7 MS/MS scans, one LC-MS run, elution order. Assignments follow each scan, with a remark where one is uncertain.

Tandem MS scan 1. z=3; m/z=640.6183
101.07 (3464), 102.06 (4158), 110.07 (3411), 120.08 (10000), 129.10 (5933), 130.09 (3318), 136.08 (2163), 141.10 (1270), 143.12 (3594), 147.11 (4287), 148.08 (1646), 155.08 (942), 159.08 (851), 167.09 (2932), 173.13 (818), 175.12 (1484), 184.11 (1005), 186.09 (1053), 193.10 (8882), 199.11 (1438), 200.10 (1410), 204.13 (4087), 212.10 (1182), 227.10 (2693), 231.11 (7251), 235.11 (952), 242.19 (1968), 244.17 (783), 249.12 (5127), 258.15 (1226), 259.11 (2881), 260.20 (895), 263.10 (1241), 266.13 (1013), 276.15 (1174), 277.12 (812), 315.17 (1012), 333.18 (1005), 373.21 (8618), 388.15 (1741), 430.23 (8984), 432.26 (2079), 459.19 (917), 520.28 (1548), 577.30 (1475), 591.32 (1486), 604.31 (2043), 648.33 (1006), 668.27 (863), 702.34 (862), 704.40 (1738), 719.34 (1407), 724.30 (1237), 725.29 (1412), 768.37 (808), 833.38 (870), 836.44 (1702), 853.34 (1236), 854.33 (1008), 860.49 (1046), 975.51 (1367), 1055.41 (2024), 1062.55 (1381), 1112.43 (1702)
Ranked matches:
1. EFEAAHGESD[+57.0215]AQAFPEK: less likely
2. EFEAAH[+57.0215]GESDAQAFPEK: less likely
Same sequence; the site is what is uncertain.
Precursor neutral mass: 1918.833 Da
Assignments for the leading candidate: 101.07: Imm-Q, 102.06: a1, 110.07: Imm-H, 120.08: Imm-F, 129.10: y1-H2O, 130.09: y1-NH3, 147.11: y1, 249.12: a2, 258.15: y2-H2O, 259.11: b2-H2O, 266.13: int(AHG), 276.15: y2, 277.12: b2, 373.21: y3, 388.15: b3-H2O, 459.19: b4-H2O, 520.28: y4, 591.32: y5, 702.34: y6-NH3, 724.30: b7-H2O, 853.34: b8-H2O, 1112.43: b10-H2O

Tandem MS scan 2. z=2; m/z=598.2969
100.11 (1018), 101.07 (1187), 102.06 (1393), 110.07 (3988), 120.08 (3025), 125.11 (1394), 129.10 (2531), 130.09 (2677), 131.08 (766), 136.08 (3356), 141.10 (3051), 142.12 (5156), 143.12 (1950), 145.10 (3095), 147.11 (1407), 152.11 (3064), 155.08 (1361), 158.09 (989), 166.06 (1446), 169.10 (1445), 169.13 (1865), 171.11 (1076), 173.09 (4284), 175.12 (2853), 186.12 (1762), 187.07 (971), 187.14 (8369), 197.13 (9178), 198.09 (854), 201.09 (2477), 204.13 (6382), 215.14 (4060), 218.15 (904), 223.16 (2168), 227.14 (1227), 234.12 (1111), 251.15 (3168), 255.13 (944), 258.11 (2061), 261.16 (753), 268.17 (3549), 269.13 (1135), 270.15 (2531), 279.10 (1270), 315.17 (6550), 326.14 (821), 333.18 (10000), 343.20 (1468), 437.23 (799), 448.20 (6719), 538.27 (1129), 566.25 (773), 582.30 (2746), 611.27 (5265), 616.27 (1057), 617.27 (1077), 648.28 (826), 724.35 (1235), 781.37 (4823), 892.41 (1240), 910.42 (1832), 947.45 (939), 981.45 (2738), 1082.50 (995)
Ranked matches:
1. LTAEGLYDE[+57.0215]K: more likely than not
Precursor neutral mass: 1194.579 Da
Assignments: 102.06: Imm-E, 129.10: y1-H2O, 130.09: y1-NH3, 136.08: Imm-Y, 143.12: int(GL-CO), 145.10: int(TA-CO), 147.11: y1, 155.08: int(TA-H2O), 171.11: int(GL), 173.09: int(TA), 187.07: int(EG), 187.14: a2, 197.13: b2-H2O, 201.09: int(AE), 215.14: b2, 258.11: int(AEG), 268.17: b3-H2O, 279.10: int(YD), 315.17: y2-H2O, 333.18: y2, 448.20: y3, 611.27: y4, 724.35: y5, 781.37: y6, 892.41: y7-H2O, 910.42: y7, 981.45: y8, 1082.50: y9

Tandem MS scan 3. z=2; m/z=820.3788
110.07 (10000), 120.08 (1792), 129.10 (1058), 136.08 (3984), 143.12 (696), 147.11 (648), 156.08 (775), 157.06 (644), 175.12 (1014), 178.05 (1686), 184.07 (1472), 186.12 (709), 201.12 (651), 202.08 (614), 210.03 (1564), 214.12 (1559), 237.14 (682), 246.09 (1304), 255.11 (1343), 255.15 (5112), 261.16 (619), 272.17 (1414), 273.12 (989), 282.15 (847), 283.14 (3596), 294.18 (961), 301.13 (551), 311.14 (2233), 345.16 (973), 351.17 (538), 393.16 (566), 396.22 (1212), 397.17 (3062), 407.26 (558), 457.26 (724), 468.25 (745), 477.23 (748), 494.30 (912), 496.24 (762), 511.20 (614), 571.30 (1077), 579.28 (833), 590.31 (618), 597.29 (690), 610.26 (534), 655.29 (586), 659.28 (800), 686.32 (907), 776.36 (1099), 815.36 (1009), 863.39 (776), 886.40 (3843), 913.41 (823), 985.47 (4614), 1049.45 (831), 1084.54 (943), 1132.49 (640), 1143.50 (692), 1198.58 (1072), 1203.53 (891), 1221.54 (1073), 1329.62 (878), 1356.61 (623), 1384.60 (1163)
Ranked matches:
1. YFMNVVAEN[+0.9840]NANPR: highly likely
2. YFMNVVAENNAN[+0.9840]PR: less likely
Same sequence; the site is what is uncertain.
PTMs: deamidation on N9
Calculated monoisotopic mass: 1638.7460 Da
Cleavages seen: 10 of 13
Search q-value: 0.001
Precursor neutral mass: 1638.743 Da
Assignments for the leading candidate: 120.08: Imm-F, 136.08: Imm-Y, 175.12: y1, 255.15: y2-NH3, 272.17: y2, 283.14: a2, 311.14: b2, 345.16: int(MNV), 393.16: int(FMN), 571.30: y5, 655.29: b5, 686.32: y6, 815.36: y7, 886.40: y8, 985.47: y9, 1084.54: y10, 1198.58: y11, 1329.62: y12

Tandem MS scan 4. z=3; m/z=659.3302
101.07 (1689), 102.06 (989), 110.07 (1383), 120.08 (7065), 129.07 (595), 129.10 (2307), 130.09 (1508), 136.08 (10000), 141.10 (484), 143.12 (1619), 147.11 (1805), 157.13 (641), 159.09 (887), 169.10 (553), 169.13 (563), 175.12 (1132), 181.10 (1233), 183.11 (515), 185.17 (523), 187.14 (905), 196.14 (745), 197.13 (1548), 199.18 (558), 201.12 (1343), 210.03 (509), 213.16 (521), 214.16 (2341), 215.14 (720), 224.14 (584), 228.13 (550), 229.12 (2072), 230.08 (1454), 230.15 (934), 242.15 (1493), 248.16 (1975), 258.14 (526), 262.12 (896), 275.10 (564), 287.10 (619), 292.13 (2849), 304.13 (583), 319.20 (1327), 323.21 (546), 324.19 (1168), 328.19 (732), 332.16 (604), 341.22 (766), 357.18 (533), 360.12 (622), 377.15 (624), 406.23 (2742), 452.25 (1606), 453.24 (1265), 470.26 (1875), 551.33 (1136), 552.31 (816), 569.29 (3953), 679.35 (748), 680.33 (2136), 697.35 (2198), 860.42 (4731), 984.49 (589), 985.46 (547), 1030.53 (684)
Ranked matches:
1. QIVEVFNDGLYQYSATK via the M+1 peak: highly likely
PTMs: none
Calculated monoisotopic mass: 1973.9735 Da
Cleavages seen: 11 of 16
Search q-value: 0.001
Source protein: Probable cytosol aminopeptidase (pepA, A0A177N2R3)
Precursor neutral mass: 1974.969 Da (M+1 peak)
Assignments: 101.07: a1, 102.06: Imm-E, 120.08: Imm-F, 129.10: y1-H2O, 130.09: y1-NH3, 136.08: Imm-Y, 147.11: y1, 185.17: int(IV-CO), 201.12: int(VE-CO), 213.16: int(IV), 214.16: a2, 224.14: b2-H2O, 229.12: int(VE), 230.08: int(ND), 230.15: y2-H2O, 242.15: b2, 248.16: y2, 262.12: int(FN), 287.10: int(NDG), 292.13: int(YQ), 319.20: y3, 323.21: b3-H2O, 324.19: b3-NH3, 328.19: int(VEV), 341.22: b3, 377.15: int(FND), 406.23: y4, 452.25: b4-H2O, 453.24: b4-NH3, 470.26: b4, 569.29: y5, 679.35: y6-H2O, 680.33: y6-NH3, 697.35: y6, 860.42: y7, 985.46: b9-NH3, 1030.53: y9

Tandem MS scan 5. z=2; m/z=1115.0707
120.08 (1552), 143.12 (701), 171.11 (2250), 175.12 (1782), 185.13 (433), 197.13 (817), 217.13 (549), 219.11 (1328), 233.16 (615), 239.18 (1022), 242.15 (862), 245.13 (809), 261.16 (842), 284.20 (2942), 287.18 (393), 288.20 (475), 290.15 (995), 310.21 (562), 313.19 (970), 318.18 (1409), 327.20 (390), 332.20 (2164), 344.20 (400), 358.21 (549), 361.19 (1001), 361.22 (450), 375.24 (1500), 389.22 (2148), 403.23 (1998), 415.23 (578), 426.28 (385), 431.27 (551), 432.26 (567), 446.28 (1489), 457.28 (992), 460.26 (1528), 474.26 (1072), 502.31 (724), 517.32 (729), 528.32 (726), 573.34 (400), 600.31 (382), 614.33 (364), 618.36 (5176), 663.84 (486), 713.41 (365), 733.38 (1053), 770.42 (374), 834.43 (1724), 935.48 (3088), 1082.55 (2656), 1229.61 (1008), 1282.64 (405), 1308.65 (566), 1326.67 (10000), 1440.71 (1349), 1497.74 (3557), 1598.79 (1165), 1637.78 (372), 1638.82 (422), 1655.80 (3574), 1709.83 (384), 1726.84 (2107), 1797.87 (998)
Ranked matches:
1. VAIFAAGTGNPFFTTDTAASLR via the M+1 peak: almost certain
PTMs: none
Calculated monoisotopic mass: 2227.1273 Da
Cleavages seen: 19 of 21
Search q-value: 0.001
Precursor neutral mass: 2228.127 Da (M+1 peak)
Assignments: 120.08: Imm-F, 143.12: a2, 171.11: b2, 175.12: y1, 185.13: int(AI), 217.13: int(PF-CO), 219.11: int(FA), 233.16: int(IF-CO), 245.13: int(PF), 261.16: int(IF), 284.20: b3, 288.20: y2, 290.15: int(FAA), 332.20: int(AIF), 358.21: y3-NH3, 375.24: y3, 403.23: int(AIFA), 446.28: y4, 502.31: b5, 573.34: b6, 618.36: y6, 663.84: y12^2, 733.38: y7, 770.42: b9-H2O, 834.43: y8, 935.48: y9, 1082.55: y10, 1229.61: y11, 1308.65: y12-H2O, 1326.67: y12, 1440.71: y13, 1497.74: y14, 1598.79: y15, 1637.78: y16-H2O, 1655.80: y16, 1709.83: y17-NH3, 1726.84: y17, 1797.87: y18

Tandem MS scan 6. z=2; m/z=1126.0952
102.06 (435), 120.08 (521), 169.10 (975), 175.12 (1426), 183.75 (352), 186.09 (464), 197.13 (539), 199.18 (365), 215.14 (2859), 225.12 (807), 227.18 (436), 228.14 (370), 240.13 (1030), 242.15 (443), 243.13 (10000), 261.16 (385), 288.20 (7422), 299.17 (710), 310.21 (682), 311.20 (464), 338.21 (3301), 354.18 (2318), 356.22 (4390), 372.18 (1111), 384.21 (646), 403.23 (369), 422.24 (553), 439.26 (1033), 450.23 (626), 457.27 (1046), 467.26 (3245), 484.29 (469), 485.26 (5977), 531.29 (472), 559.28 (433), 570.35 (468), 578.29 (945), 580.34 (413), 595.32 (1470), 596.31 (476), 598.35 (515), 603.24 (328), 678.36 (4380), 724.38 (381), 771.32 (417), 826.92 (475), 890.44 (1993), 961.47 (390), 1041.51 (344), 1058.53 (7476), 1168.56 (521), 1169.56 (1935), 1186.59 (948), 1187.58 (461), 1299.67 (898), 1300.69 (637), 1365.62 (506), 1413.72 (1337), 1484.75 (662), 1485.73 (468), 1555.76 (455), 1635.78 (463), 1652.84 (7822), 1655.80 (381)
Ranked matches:
1. EILEIPAANIQPAPDFGADIR via the M+1 peak: almost certain
PTMs: none
Calculated monoisotopic mass: 2249.1692 Da
Cleavages seen: 16 of 20
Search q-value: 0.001
Precursor neutral mass: 2250.176 Da (M+1 peak)
Assignments: 102.06: a1, 120.08: Imm-F, 169.10: int(PA), 175.12: y1, 186.09: int(AN), 199.18: int(IL-CO), 215.14: a2, 225.12: b2-H2O, 227.18: int(IL), 228.14: int(NI), 240.13: int(PAA), 242.15: int(IQ), 243.13: b2, 288.20: y2, 299.17: int(ANI), 338.21: b3-H2O, 354.18: int(PAAN), 356.22: b3, 403.23: y3, 457.27: a4, 467.26: int(PAANI), 485.26: b4, 531.29: y5, 570.35: a5, 580.34: b5-H2O, 595.32: int(PAANIQ), 598.35: b5, 603.24: int(PDFGAD), 678.36: y6, 826.92: y16^2, 890.44: y8, 961.47: y9, 1041.51: y10-NH3, 1058.53: y10, 1169.56: y11-NH3, 1186.59: y11, 1299.67: y12, 1413.72: y13, 1484.75: y14, 1652.84: y16

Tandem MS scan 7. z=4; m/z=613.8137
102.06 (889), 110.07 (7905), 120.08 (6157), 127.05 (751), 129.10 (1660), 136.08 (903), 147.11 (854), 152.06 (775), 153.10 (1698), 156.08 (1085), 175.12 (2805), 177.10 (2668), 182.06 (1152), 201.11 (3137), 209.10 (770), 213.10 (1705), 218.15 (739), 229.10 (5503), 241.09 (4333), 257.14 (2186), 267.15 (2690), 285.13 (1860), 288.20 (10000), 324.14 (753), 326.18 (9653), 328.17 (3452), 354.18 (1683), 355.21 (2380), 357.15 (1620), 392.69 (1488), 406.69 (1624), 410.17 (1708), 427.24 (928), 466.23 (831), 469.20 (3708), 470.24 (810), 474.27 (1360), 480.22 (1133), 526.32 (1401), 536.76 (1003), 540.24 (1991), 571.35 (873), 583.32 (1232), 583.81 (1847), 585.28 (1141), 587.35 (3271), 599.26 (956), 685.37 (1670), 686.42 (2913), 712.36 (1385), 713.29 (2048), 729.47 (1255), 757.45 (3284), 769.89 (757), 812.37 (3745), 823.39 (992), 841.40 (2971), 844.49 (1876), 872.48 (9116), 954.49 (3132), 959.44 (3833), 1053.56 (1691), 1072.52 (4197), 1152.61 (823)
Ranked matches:
1. [+57.0215]-FQEHNVFIPMVVLEELDHAK: about even
2. FQEH[+57.0215]NVFIPMVVLEELDHAK: less likely
Same sequence; the site is what is uncertain.
Precursor neutral mass: 2451.226 Da
Assignments for the leading candidate: 102.06: Imm-E, 110.07: Imm-H, 120.08: Imm-F, 129.10: y1-H2O, 147.11: y1, 177.10: a1, 218.15: y2, 328.17: int(PMV), 355.21: y3, 357.15: b5^2, 406.69: b6^2, 470.24: y4, 480.22: b7^2, 536.76: b8^2, 583.32: y5, 585.28: b9^2, 599.26: b4, 712.36: y6, 812.37: b6, 823.39: y7-H2O, 841.40: y7, 954.49: y8, 959.44: b7, 1053.56: y9, 1072.52: b8, 1152.61: y10

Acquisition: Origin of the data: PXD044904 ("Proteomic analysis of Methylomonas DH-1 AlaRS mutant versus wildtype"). The origin of the sample is Methylomonas sp. The study asks why a single-point mutation (L219M) in alanyl-tRNA synthetase raises lactate tolerance in the methanotroph Methylomonas sp. DH-1. Whole-cell proteomes of strains carrying wild-type AlaRS or AlaRS L219M were compared under normal growth and lactate stress. Cell lysate proteins (100 µg) in TEAB reduced with DTT, alkylated with IAA, trypsin-digested, desalted on Oasis HLB; nanoLC on PepMap C18 50 cm, 130 min gradient; Q Exactive Plus positive mode, data-dependent top 12. Conditions of this sample: strain: DH-1; material: cells; medium: nitrate mineral salts medium with 20% methane. Digestion protease: trypsin. Acquired on Q Exactive Plus with HCD.